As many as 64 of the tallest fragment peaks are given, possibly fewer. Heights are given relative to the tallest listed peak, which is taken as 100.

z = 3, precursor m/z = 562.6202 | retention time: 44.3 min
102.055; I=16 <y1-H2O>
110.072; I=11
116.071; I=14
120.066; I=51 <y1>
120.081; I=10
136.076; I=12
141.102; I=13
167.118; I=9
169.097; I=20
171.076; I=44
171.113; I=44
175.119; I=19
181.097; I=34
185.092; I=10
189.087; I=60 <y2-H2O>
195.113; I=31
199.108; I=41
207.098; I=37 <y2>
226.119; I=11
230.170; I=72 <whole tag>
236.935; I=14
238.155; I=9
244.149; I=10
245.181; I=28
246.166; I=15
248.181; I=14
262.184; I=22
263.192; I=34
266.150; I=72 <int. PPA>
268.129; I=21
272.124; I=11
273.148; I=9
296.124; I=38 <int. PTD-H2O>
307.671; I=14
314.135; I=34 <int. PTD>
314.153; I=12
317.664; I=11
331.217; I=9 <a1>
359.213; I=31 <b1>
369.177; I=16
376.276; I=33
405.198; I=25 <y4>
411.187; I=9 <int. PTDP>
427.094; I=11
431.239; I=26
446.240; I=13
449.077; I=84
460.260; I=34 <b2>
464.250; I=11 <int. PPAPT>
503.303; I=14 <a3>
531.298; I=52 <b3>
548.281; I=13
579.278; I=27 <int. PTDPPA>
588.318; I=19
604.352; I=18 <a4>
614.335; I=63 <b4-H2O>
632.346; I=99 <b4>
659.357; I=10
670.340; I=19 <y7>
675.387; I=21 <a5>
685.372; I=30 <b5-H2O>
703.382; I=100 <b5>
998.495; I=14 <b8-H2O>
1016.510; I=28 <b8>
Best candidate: (tmt)-ETATAPTDPPAPTST
P(correct): 90%
Error: +1.7 ppm
Bonds covered: 9 of 14
Residues the ladder does not order: P6-D8, P9-A11, P12-T13

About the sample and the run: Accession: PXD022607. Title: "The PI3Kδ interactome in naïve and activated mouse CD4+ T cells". Organism(s): Mus musculus. Experimental condition: material: CD4+ T cell blasts; extract: streptavidin affinity purification; mixed: p110δ-AviTag vs control pull-down, unstimulated vs TCR-stimulated. Proteolysis was carried out with trypsin. Precursors were fragmented using HCD; instrument: Q Exactive Plus.